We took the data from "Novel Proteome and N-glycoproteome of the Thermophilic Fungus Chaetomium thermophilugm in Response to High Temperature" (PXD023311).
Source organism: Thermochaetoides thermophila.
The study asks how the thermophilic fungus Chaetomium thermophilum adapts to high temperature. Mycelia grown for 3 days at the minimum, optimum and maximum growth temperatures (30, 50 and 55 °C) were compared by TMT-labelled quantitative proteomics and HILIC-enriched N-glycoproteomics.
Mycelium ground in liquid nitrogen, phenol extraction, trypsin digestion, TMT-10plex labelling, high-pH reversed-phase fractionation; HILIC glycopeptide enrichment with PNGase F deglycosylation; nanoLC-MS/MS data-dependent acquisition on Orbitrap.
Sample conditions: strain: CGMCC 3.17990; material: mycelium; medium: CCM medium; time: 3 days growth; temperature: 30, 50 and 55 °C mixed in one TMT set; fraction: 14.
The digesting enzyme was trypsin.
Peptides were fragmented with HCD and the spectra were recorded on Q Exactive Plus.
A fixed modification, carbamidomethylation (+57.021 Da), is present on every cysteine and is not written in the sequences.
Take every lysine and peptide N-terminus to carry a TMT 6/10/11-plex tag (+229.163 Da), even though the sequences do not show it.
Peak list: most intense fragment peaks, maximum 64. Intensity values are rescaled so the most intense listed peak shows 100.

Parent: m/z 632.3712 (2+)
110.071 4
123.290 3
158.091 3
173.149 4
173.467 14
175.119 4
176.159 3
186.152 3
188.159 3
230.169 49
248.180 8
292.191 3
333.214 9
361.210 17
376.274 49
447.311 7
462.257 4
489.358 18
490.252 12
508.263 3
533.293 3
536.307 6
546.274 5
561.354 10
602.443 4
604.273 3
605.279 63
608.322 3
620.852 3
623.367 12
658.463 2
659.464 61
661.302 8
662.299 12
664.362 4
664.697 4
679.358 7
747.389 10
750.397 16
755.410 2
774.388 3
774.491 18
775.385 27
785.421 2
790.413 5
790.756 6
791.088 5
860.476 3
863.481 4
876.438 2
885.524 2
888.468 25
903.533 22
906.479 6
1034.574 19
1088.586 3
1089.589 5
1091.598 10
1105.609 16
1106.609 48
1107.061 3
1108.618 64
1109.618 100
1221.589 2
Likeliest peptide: MEDGLIK
Confidence: 99%
Mods: only the fixed ones; Chemical formula: C50[13C]8H100N10[15N]2O16S; Mass error: -2.5 ppm; Matched intensity: 49%; Bond coverage: 6 of 6; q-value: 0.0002; From protein: acetyl-CoA C-acetyltransferase (CTHT_0034340, G0S665); Location: 171-177; Organism: Chaetomium thermophilum
Fragment ions: 376.274 -> y1, 489.358 -> y2, 602.443 -> y3, 659.464 -> y4, 774.491 -> y5, 903.533 -> y6, 361.210 -> b1, 490.252 -> b2, 605.279 -> b3, 662.299 -> b4, 775.385 -> b5, 888.468 -> b6, 885.524 -> y6-H2O, 333.214 -> a1, 462.257 -> a2, 747.389 -> a5, 860.476 -> a6, 623.367 -> prec-H2O(2+), 230.169 -> tag ion